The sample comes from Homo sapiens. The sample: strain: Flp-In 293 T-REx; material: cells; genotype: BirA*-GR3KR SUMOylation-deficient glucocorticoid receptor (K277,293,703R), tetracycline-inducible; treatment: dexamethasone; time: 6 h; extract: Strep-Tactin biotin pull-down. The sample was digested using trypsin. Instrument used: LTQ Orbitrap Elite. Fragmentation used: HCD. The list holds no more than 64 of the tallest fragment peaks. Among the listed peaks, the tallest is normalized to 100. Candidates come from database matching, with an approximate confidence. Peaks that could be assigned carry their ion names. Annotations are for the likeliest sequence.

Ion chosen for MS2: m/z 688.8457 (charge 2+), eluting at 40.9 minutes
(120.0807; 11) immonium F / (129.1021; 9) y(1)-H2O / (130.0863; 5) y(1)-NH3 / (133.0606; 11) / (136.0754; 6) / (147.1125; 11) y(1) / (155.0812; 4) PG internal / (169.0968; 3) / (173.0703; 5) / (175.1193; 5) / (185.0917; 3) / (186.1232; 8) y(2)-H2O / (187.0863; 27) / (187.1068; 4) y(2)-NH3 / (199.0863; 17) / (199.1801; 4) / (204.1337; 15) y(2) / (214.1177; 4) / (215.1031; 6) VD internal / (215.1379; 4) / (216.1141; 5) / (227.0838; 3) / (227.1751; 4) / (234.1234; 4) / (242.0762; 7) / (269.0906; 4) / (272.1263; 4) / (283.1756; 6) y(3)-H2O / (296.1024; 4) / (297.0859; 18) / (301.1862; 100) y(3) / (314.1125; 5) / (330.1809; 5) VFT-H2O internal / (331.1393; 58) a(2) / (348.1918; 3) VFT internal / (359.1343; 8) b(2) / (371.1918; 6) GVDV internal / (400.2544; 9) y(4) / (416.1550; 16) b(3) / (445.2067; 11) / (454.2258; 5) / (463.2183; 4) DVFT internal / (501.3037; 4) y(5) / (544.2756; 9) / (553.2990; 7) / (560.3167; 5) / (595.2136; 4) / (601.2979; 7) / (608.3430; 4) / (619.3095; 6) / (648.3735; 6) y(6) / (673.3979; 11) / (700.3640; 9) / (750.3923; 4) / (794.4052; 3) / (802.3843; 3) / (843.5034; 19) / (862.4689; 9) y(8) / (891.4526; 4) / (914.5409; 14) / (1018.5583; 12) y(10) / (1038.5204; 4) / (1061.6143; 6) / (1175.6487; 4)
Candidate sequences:
* (cam)-DWGVDVFTVPGK, probability 0.70
Neutral mass: 1375.677 Da